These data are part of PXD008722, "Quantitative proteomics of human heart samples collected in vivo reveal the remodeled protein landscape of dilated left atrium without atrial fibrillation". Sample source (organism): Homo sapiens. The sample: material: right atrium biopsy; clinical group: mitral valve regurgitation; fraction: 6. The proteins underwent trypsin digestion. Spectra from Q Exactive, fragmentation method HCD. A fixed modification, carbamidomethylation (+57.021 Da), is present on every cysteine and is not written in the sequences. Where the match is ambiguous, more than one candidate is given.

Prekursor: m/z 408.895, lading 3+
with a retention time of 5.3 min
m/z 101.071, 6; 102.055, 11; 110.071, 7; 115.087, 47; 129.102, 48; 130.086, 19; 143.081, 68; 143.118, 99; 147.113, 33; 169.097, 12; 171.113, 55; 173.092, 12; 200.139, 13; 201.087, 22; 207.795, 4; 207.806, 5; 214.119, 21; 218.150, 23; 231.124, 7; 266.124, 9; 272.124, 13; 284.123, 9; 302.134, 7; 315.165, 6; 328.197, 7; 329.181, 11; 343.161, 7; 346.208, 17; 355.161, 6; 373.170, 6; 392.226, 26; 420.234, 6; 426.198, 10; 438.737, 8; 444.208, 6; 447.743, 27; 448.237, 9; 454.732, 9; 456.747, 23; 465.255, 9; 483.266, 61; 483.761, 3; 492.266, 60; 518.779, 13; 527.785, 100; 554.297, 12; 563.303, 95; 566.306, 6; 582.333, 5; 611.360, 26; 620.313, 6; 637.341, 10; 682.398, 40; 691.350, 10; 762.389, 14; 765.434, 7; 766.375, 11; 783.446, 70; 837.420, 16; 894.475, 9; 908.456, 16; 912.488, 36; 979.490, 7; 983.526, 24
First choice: VAAAETAKHQAK, near certain, 99%
Bond coverage: 11 of 11; Order not shown by the fragments: none
Assignments:
m/z 147.113: y1
m/z 218.150: y2
m/z 346.208: y3
m/z 483.266: y4
m/z 611.360: y5
m/z 682.398: y6
m/z 783.446: y7
m/z 392.226: y7++
m/z 912.488: y8
m/z 456.747: y8++
m/z 983.526: y9
m/z 492.266: y9++
m/z 527.785: y10++
m/z 563.303: y11++
m/z 171.113: b2
m/z 129.102: y1-H2O
m/z 130.086: y1-NH3
m/z 200.139: y2-H2O
m/z 328.197: y3-H2O
m/z 329.181: y3-NH3
m/z 465.255: y4-H2O
m/z 765.434: y7-H2O
m/z 894.475: y8-H2O
m/z 447.743: y8-H2O++
m/z 448.237: y8-NH3++
m/z 518.779: y10-H2O++
m/z 554.297: y11-H2O++
m/z 143.118: a2
m/z 115.087: internal AA-CO
m/z 143.081: internal AA
m/z 173.092: internal TA
m/z 201.087: internal AE
m/z 214.119: internal AAA
m/z 266.124: internal HQ
m/z 272.124: internal AAE
m/z 284.123: internal AET-H2O
m/z 302.134: internal AET
m/z 343.161: internal AAAE
m/z 373.170: internal AAET
m/z 101.071: immonium Q
m/z 102.055: immonium E
m/z 110.071: immonium H